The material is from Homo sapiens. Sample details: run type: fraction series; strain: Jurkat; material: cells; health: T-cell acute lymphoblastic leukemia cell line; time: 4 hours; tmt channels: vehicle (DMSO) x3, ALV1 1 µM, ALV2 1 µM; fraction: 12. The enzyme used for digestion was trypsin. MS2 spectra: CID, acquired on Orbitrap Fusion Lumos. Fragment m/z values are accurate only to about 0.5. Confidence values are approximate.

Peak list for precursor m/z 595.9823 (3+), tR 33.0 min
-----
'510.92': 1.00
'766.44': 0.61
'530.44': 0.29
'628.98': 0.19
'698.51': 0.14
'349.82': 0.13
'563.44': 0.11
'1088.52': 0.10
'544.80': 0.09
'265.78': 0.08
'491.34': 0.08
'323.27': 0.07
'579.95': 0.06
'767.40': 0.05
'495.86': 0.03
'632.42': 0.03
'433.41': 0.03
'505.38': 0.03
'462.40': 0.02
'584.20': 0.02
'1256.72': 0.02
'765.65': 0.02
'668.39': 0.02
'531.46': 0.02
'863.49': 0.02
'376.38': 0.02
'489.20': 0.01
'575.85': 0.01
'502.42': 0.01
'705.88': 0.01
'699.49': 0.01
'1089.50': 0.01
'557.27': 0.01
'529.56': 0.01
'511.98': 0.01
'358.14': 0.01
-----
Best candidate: (+229.16)-NSS(+79.97)PAPPQPAPGK(+229.16), 0.98
Molecular formula: C70[13C]8H127N18[15N]2O25P
Calculated mass: 1784.9228 Da
Mass error: +1.3 ppm
Matched intensity: 89%
Bond coverage: 6 of 12
Measured neutral mass: 1784.925 Da
Peak labels: 265.78 is y3^2; 349.82 is y5^2; 376.38 is y1; 433.41 is y2; 462.40 is y7^2; 495.86 is b8-H3PO4^2; 510.92 is y8^2; 530.44 is y3; 531.46 is y3 13C; 544.80 is b8^2; 563.44 is p-H3PO4^3; 579.95 is b10-H3PO4^2; 628.98 is b10^2; 698.51 is y5; 699.49 is y5 13C; 766.44 is b5; 767.40 is b5 13C; 863.49 is b6; 1088.52 is b8; 1089.50 is b8 13C; 1256.72 is b10